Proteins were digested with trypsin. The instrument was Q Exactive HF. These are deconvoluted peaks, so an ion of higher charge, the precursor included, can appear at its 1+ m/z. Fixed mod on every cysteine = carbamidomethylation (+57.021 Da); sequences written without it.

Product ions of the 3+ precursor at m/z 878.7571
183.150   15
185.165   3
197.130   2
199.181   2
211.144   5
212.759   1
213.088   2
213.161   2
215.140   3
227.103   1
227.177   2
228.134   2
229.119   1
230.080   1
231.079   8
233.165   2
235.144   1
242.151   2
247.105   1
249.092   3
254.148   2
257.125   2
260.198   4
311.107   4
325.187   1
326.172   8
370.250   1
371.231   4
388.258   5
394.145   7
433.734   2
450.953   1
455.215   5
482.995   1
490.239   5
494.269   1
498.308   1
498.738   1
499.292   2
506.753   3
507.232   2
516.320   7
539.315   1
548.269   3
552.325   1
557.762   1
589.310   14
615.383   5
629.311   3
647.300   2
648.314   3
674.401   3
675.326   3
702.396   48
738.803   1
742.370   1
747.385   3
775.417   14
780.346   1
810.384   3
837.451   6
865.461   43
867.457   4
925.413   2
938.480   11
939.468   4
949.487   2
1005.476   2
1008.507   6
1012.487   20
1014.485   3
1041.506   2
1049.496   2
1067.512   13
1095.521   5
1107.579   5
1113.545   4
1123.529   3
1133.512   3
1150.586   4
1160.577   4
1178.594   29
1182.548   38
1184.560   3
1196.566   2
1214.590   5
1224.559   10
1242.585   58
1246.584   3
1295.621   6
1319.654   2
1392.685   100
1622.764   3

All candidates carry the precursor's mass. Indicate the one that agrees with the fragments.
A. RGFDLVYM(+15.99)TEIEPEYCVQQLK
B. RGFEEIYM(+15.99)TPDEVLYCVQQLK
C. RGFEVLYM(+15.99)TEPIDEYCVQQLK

Option C. The number of matched b and y ions is 9 for A, 8 for B and 20 for C.

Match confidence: 99%
Peak labels: 183.150 -> internal-PI-CO, 185.165 -> internal-VL-CO, 211.144 -> internal-PI, 213.161 -> internal-VL, 227.103 -> internal-EP, 228.134 -> internal-VQ, 229.119 -> internal-EV, 231.079 -> internal-M(+15.99)T-H2O, 242.151 -> internal-QL, 249.092 -> internal-M(+15.99)T, 257.125 -> internal-QQ, 260.198 -> y2, 311.107 -> internal-YM(+15.99), 326.172 -> internal-PID, 371.231 -> y3-NH3, 388.258 -> y3, 455.215 -> internal-EPID, 490.239 -> b4, 498.308 -> y4-H2O, 499.292 -> y4-NH3, 506.753 -> b8²⁺, 516.320 -> y4, 548.269 -> b9-H2O²⁺, 589.310 -> b5, 615.383 -> y5, 648.314 -> y10²⁺, 674.401 -> a6, 702.396 -> b6, 775.417 -> y6, 865.461 -> b7, 938.480 -> y7, 1012.487 -> b8, 1014.485 -> y16-H2O²⁺, 1049.496 -> y8-H2O, 1067.512 -> y8, 1095.521 -> b9-H2O, 1113.545 -> b9, 1178.594 -> b10-CH4SO, 1182.548 -> y9, 1214.590 -> a10, 1224.559 -> b10-H2O, 1242.585 -> b10, 1295.621 -> y10, 1392.685 -> y11, 1622.764 -> y13